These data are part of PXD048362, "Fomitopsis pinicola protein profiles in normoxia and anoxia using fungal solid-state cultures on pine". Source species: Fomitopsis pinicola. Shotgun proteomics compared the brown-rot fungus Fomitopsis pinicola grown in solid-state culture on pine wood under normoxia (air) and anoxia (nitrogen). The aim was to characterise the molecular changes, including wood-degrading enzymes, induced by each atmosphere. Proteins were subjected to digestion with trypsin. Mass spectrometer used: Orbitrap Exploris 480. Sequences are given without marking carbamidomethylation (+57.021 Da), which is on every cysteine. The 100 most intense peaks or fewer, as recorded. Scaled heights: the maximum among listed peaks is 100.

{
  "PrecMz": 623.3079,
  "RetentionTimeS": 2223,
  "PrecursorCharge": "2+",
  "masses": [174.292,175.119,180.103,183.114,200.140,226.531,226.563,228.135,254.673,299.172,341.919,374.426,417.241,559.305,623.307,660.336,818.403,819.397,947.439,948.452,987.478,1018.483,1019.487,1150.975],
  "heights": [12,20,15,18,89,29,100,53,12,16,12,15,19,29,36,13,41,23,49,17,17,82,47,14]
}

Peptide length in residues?
A total of 11 residues.

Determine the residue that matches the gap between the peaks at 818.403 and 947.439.
Gap: 129.036 | Match: glutamate (E) | Residue mass: 129.043

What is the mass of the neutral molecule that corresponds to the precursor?
It is 1244.601 Da, since (m/z − 1.00728) × 2 gives that value.

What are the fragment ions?
- 200.140: a2
- 1018.483: y9
- 228.135: b2
- 947.439: y8
- 1019.487: y9 isotope
- 818.403: y7
- 623.307: parent 2+
- 175.119: y1
- 299.172: b3
- 660.336: y5

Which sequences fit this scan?
NLAESAQDLER [99%]

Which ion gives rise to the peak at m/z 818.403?
The ion y7 gives the peak at m/z 818.403; it corresponds to the last 7 residues (SAQDLER), charge 1+.

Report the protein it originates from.
Kinesin-domain-containing protein (DAEQUDRAFT_728724, A0A165P3W7, Daedalea quercina), residues 751 to 761; number of other genes with the same peptide: 1.

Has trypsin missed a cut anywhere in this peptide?
No, none.

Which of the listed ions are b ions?
b2 and b3.